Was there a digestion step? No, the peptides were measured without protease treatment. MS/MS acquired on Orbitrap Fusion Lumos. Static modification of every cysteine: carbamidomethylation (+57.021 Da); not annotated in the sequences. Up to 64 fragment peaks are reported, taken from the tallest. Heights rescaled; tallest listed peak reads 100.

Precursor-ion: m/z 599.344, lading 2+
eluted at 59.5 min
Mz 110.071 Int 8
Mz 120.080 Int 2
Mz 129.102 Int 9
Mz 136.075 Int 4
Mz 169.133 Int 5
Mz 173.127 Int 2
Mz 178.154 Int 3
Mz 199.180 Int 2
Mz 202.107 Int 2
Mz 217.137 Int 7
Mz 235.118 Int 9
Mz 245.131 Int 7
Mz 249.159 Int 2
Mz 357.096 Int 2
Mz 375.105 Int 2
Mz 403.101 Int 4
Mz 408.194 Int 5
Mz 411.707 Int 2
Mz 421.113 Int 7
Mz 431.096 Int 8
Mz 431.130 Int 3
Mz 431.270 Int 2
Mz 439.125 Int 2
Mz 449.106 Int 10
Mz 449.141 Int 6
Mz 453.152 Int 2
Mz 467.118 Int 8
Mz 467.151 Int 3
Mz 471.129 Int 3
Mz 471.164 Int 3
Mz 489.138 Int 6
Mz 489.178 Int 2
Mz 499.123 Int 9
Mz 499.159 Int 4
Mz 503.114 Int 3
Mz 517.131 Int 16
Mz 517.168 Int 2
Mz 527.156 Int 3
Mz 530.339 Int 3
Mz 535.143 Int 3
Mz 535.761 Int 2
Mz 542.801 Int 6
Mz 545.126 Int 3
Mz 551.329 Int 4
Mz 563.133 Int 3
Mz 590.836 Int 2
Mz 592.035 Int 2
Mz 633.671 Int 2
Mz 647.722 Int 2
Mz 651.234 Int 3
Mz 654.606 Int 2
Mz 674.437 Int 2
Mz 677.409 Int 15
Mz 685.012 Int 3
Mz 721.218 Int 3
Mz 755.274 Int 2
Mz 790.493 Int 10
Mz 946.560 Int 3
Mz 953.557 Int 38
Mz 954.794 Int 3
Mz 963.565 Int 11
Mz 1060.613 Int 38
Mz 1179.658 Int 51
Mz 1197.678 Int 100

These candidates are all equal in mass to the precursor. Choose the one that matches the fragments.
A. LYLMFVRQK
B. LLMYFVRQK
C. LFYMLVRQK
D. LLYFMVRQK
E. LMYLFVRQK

Answer: E
Count the b and y ions that match: 4 for A, 4 for B, 3 for C, 3 for D and 8 for E.

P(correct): 99%
Peak identities: y3 431.270 | y4 530.339 | y5 677.409 | y6 790.493 | y7 953.557 | y8^2+ 542.801 | b2 245.131 | b3 408.194 | y1-H2O 129.102 | a2 217.137 | parent-NH3^2+ 590.836 | parent 1197.678 | F immonium 120.080 | Y immonium 136.075